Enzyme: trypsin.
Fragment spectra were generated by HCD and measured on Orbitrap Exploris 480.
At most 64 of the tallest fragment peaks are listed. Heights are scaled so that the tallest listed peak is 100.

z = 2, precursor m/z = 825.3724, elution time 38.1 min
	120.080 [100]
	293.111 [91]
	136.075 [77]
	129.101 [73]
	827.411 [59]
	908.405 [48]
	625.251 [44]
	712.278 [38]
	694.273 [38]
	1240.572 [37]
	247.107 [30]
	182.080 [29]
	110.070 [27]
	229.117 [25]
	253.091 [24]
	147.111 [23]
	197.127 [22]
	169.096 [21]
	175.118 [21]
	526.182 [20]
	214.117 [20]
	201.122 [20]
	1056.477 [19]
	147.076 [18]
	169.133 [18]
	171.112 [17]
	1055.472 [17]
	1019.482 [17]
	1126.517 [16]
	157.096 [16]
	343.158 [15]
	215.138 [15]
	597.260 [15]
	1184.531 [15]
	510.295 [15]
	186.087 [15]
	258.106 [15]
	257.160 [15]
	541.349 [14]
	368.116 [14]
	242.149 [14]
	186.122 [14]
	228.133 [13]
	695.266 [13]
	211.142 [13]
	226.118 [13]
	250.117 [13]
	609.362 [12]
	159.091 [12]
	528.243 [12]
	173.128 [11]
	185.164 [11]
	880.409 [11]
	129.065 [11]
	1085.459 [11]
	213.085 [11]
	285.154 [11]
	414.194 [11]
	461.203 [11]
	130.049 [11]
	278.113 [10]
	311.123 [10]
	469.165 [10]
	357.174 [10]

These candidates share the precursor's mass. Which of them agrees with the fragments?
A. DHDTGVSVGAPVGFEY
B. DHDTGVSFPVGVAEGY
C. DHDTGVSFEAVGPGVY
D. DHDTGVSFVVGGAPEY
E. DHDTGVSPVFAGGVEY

Candidate E. Ion types: b and y; matched: 8 for A, 9 for B, 7 for C, 8 for D and 13 for E.

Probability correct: 99%
Fragment assignments: H immonium 110.07, F immonium 120.08, int(AG) 129.07, int(GV-CO) 129.10, Y immonium 136.08, int(GV) 157.10, int(PV-CO) 169.13, y1+ 182.08, int(AGG) 186.09, int(PV) 197.13, int(VE-CO) 201.12, int(GGV) 214.12, int(VE) 229.12, b2+ 253.09, int(AGGV) 285.15, y2-H2O+ 293.11, y2+ 311.12, int(GGVE) 343.16, b3+ 368.12, b4+ 469.17, b5+ 526.18, b10++ 528.24, a6+ 597.26, b6+ 625.25, b7-H2O+ 694.27, b7+ 712.28, a9+ 880.41, b9+ 908.41, b10+ 1055.47, b10+ 13C 1056.48, b11+ 1126.52, b13+ 1240.57